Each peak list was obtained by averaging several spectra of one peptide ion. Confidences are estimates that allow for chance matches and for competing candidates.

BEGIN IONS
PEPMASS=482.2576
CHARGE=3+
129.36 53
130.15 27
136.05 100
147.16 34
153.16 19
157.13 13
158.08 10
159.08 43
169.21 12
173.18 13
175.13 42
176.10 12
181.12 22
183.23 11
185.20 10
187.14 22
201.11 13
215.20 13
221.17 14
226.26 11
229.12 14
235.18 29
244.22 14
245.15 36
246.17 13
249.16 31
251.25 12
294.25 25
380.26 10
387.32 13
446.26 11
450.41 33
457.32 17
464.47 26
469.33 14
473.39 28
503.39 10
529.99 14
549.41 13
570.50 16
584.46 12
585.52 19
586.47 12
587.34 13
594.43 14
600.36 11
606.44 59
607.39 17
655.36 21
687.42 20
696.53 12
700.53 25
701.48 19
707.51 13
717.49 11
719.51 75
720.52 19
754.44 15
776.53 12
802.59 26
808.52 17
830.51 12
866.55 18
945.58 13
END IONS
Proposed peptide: ASVELHTHIYFK [very strong]
Chemical formula: C68H101N17O18 | Monoisotopic mass: 1443.7510 Da | Cleavages seen: 11 of 11
Peak labels: y1 +K at 147.16 | y2 +F at 294.25 | y3 +Y at 457.32 | y4 +I at 570.50 | y5 +H at 707.51 | y6 +T at 808.52 | y7 +H at 945.58 | y7++ at 473.39 | y8++ +L at 529.99 | y9++ +E at 594.43 | y11++ +SV at 687.42 | b2 +AS at 159.08 | b4 +VE at 387.32 | immonium Y at 136.05

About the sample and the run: Material from Zea mays was analysed. Fragmentation was carried out by HCD. The fragment scans are low resolution (about ±0.5 m/z).